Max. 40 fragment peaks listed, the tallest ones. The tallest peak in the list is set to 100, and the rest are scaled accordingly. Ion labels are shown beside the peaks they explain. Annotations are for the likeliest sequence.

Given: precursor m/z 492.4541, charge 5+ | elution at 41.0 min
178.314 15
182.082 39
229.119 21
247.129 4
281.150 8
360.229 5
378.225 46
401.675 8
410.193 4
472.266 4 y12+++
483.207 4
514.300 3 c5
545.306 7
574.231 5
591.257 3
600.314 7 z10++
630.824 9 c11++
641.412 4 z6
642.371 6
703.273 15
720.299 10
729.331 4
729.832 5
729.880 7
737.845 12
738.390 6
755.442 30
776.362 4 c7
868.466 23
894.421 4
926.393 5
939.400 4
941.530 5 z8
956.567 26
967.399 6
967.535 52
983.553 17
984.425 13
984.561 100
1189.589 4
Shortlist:
* TALPNM[+15.9949]DREAKEEYHVVIQAK, probability 90%
Molecular formula: C106H172N30O35S
Mass error: +0.8 ppm
Matched intensity: 6%
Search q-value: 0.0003
From protein: Cadherin-11 (CDH11, P55287)
Position in protein: 219-239

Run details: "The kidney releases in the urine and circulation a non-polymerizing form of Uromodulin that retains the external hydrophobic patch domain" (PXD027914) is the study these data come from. Sampled organism(s): Homo sapiens. Enzyme used for proteolysis: trypsin. Fragmentation technique: EThcD.